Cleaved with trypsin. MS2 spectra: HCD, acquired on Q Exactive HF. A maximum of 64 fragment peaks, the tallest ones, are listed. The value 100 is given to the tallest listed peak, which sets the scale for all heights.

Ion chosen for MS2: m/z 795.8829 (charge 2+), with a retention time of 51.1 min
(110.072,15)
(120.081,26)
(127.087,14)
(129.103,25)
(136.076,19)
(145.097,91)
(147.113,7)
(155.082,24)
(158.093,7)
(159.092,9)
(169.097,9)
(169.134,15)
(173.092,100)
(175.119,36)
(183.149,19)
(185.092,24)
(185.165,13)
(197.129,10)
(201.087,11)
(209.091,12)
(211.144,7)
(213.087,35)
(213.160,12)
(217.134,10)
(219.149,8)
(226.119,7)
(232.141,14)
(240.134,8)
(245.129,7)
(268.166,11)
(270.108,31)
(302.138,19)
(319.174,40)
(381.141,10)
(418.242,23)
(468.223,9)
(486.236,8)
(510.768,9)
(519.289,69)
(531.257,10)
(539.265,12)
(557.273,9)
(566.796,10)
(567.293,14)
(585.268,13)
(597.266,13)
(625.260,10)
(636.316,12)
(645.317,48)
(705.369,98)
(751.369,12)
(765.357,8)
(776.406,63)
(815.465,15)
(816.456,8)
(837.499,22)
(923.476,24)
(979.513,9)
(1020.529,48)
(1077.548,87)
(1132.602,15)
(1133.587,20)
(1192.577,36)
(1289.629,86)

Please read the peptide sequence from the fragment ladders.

At charge 2+, a precursor m/z of 795.8829 gives a neutral mass of 1589.751 Da.

y series, reading in from the C-terminus, initial value water plus a proton (19.018):
y1 175.119: +156.101 = R
y2 232.141: +57.022 = G
y3 319.174: +87.033 = S
y4 418.242: +99.068 = V
y5 519.289: +101.047 = T
y6 705.369: +186.080 = W
y7 776.406: +71.037 = A
y8 923.476: +147.070 = F
y9 1020.529: +97.053 = P
y10 1077.548: +57.019 = G
y11 1192.577: +115.029 = D
y12 1289.629: +97.052 = P
The whole peptide (MH+) lies 301.13 above the last y ion, matching a gap that this step does not resolve

The b ions, taken from the N-terminus, build up from a proton (1.007):
b2 173.092: +172.085 = a mass that would fit A + T
b3 302.138: +129.046 = E

That gives [172.085]EPDGPFAWTVSGR; these steps do not settle the rest.

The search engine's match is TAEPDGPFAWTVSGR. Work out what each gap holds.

172.085 = TA (calculated 172.085)
Total: 1589.747 Da calculated, 1589.751 Da from the precursor.

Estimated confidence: secure
Marked peaks: [(120.081, "imm(F)"), (145.097, "a2"), (155.082, "b2-H2O"), (158.093, "y1-NH3"), (159.092, "imm(W)"), (173.092, "b2"), (175.119, "y1"), (185.092, "internal-PD-CO"), (201.087, "internal-AE"), (213.087, "internal-PD"), (217.134, "internal-PF-CO"), (232.141, "y2"), (245.129, "internal-PF"), (270.108, "internal-PDG"), (302.138, "b3"), (319.174, "y3"), (418.242, "y4"), (510.768, "y9^2"), (519.289, "y5"), (585.268, "internal-PDGPFA"), (636.316, "y12-H2O^2"), (645.317, "y12^2"), (705.369, "y6"), (776.406, "y7"), (923.476, "y8"), (1020.529, "y9"), (1077.548, "y10"), (1192.577, "y11"), (1289.629, "y12")]